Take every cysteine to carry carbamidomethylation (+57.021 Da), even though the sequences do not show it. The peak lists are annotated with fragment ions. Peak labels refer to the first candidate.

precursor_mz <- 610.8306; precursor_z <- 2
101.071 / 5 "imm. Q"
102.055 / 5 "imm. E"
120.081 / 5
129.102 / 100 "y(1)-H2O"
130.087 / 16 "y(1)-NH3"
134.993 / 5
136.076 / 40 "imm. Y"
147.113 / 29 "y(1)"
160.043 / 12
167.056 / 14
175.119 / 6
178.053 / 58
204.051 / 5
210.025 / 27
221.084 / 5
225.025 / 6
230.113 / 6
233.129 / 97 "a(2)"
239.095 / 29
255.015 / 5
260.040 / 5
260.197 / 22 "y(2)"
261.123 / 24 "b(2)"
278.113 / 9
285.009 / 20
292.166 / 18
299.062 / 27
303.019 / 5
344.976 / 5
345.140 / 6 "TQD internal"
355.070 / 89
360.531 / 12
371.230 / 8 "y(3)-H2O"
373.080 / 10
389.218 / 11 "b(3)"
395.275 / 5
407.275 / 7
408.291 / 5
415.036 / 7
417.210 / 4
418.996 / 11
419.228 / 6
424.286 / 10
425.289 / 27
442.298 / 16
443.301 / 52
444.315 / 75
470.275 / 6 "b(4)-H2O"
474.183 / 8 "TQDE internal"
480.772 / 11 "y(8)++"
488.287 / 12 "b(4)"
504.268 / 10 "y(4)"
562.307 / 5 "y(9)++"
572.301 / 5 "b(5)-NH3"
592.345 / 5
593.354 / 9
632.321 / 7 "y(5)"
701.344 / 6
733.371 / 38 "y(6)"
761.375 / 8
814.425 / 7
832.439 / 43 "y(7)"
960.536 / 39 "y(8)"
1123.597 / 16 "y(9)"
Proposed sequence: PYKVTQDELK
Certainty: 99%
Formula: C55H89N13O18 | Cleavages seen: 8 of 9

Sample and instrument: Sample source (organism): Homo sapiens. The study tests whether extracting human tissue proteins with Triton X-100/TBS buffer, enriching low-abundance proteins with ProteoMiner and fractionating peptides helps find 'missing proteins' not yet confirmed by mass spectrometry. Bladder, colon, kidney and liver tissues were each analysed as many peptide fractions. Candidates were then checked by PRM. Recorded for this sample: material: colon tissue; method: LC-MS/MS, Q Exactive HF. Spectra were acquired by HCD fragmentation.